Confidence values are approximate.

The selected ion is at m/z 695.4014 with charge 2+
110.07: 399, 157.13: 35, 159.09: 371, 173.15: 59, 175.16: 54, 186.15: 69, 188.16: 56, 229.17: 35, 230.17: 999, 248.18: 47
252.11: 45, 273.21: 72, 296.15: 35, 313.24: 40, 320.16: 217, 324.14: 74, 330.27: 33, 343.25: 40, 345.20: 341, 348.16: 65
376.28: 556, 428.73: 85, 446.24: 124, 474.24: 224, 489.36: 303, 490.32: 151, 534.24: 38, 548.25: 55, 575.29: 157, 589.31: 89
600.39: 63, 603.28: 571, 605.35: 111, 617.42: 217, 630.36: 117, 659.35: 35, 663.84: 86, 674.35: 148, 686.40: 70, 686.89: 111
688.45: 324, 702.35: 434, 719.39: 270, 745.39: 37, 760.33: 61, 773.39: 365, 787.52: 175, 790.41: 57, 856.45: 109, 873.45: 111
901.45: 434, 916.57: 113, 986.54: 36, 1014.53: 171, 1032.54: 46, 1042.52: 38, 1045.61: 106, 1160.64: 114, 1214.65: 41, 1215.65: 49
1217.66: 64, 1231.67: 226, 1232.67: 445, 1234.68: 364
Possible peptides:
- (+229.16)-DEEVAQLK(+229.16) (confidence 0.99)
Modifications: a TMT 6/10/11-plex tag on the N-terminus and a TMT 6/10/11-plex tag on K8; Precursor mass error: -2.5 ppm; Cleavages seen: 7 of 7; Protein: L-lactate dehydrogenase (LDHB, A0A3Q2LJK9); Position in protein: 367-374; Species: Equus caballus; Order taken from the database: none
Marked peaks:
230.17 → whole tag
345.20 → b(1)
376.28 → y(1)
446.24 → a(2)
474.24 → b(2)
489.36 → y(2)
575.29 → a(3)
600.39 → y(3)-17
603.28 → b(3)
617.42 → y(3)
674.35 → a(4)
686.40 → precursor-18^2+
686.89 → precursor-17^2+
688.45 → y(4)
702.35 → b(4)
745.39 → a(5)
773.39 → b(5)
787.52 → y(5)
873.45 → a(6)
901.45 → b(6)
916.57 → y(6)
986.54 → a(7)
1014.53 → b(7)
1045.61 → y(7)

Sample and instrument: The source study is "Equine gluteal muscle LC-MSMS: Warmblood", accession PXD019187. The sample was prepared from Equus caballus. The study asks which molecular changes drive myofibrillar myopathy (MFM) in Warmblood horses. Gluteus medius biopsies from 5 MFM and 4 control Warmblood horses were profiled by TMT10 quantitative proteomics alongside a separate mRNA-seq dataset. Experimental condition: strain: Warmblood; material: gluteus medius muscle; mixed groups: myofibrillar myopathy and control horses in one TMT10 set; extract: RIPA buffer protein extract, tryptic peptides. Proteins were digested with trypsin. The mass spectrometer used for acquisition was Q Exactive HF.